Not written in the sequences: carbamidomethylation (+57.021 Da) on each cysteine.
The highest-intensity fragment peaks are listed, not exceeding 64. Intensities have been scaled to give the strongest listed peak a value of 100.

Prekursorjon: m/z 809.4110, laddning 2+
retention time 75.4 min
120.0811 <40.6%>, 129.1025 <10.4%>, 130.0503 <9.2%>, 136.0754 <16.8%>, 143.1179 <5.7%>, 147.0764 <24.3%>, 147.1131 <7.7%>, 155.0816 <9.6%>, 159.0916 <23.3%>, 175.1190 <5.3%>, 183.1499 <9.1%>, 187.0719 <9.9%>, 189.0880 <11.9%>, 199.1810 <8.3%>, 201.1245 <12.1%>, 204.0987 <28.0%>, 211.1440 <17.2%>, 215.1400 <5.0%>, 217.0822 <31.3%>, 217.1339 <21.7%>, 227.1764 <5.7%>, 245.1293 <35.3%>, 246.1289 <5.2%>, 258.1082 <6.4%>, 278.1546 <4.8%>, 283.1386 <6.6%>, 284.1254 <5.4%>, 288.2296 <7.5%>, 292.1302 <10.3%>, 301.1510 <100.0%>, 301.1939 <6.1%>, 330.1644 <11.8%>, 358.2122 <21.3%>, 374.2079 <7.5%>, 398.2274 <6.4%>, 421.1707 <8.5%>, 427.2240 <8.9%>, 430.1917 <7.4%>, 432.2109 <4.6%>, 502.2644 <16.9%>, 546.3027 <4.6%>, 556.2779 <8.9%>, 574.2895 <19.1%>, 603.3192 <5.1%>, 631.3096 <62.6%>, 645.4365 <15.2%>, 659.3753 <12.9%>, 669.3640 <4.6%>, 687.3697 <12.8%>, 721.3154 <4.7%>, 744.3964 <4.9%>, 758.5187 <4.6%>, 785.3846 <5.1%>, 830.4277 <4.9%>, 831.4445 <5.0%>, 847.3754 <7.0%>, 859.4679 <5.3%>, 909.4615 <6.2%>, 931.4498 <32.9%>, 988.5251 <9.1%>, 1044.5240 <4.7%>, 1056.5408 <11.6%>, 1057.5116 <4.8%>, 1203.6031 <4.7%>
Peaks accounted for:
| m/z | ion |
|---|---|
| 147.0764 | y1 +Q |
| 204.0987 | y2 +G |
| 301.1510 | y3 +P |
| 430.1917 | y4 +E |
| 721.3154 | y6 +YQ |
| 931.4498 | y8 +PL |
| 1044.5240 | y9 +L |
| 217.0822 | b2 +SE |
| 330.1644 | b3 +L |
| 427.2240 | b4 +P |
| 574.2895 | b5 +F |
| 687.3697 | b6 +L |
| 130.0503 | y1-NH3 |
| 187.0719 | y2-NH3 |
| 283.1386 | y3-H2O |
| 284.1254 | y3-NH3 |
| 556.2779 | b5-H2O |
| 669.3640 | b6-H2O |
| 189.0880 | a2 |
| 659.3753 | a6 |
| 155.0816 | internal PG |
| 183.1499 | internal LP-CO |
| 211.1440 | internal LP |
| 217.1339 | internal PF-CO |
| 245.1293 | internal PF |
| 258.1082 | internal QE |
| 292.1302 | internal YQ |
| 358.2122 | internal LPF |
| 374.2079 | internal PLY |
| 421.1707 | internal YQE |
| 502.2644 | internal PLYQ |
| 631.3096 | internal PLYQE |
| 120.0811 | F immonium |
| 136.0754 | Y immonium |
Sequences that fit: {"SELPFLPLYQEPGQ": 0.99}
Formula: C76H112N16O23; Calculated monoisotopic mass: 1616.8086 Da; Bonds covered: 10 of 13; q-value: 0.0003; Source protein: Nuclear receptor-interacting protein 2 (NRIP2, Q9BQI9); Order not shown by the fragments: S1-E2, P7-L8, Y9-Q10

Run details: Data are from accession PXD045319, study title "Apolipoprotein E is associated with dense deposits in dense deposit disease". Species sampled: Homo sapiens. Sample conditions: material: laser-microdissected glomeruli (FFPE kidney biopsy). Proteolysis: trypsin.